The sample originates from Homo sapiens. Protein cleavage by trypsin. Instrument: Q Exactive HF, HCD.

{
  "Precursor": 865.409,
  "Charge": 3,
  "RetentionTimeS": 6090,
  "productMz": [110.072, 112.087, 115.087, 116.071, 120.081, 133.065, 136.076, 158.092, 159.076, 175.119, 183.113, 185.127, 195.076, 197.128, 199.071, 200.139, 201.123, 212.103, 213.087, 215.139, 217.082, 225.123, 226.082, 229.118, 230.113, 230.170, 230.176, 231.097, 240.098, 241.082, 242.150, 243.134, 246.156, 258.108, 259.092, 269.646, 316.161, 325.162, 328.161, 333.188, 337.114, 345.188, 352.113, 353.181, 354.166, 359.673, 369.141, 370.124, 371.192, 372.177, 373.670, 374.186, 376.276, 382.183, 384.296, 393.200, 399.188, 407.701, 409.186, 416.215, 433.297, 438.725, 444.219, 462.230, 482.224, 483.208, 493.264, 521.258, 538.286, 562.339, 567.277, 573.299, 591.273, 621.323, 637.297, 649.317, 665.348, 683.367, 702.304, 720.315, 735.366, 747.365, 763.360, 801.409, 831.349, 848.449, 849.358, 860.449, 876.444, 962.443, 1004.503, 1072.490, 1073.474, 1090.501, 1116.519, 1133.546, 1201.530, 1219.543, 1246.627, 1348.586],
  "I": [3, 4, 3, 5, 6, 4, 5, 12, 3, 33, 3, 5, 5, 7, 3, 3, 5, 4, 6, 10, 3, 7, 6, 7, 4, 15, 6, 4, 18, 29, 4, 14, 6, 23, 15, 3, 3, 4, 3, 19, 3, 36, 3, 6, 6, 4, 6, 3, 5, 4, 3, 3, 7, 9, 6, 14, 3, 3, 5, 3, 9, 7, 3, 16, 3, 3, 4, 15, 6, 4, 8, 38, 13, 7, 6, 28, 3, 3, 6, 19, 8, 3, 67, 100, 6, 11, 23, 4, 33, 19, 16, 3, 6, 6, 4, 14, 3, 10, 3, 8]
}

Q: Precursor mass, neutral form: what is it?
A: Result 2593.205 Da; calc: (m/z − 1.00728) × 3.

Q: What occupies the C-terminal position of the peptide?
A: Arginine [R].

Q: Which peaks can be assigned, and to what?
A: 112.09 immonium R-NH3, 158.09 y1-NH3, 159.08 internal SA, 175.12 y1, 199.07 internal ES-H2O, 215.14 internal EL-CO, 217.08 internal ES, 225.12 internal EL-H2O, 230.11 internal QE-CO, 230.17 whole tag, 231.10 internal EE-CO, 240.10 internal QE-H2O, 241.08 internal EE-H2O, 242.15 internal IQ, 243.13 internal EL, 246.16 y2, 258.11 internal QE, 259.09 internal EE, 316.16 y3-NH3, 333.19 y3, 353.18 internal IQE-H2O, 354.17 internal ELE-H2O, 371.19 internal IQE, 372.18 internal ELE, 393.20 b1, 444.22 y4-H2O, 462.23 y4, 493.26 a2, 521.26 b2, 591.27 y5, 621.32 a3, 649.32 b3, 702.30 y6-H2O, 720.32 y6, 735.37 a4, 763.36 b4, 831.35 y7-H2O, 848.45 a5, 849.36 y7, 876.44 b5, 962.44 y8, 1004.50 b6, 1072.49 y9-H2O, 1073.47 y9-NH3, 1090.50 y9, 1116.52 b7-NH3, 1133.55 b7, 1201.53 y10-H2O, 1219.54 y10, 1246.63 b8, 1348.59 y11

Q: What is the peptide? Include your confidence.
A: {"(+229.16)-M(+31.99)QQNIQELEEQLEEEESAR": "90%"}

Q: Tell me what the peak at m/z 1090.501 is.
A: Identity of m/z 1090.501: y9 - the last 9 residues (QLEEEESAR), charge 1+.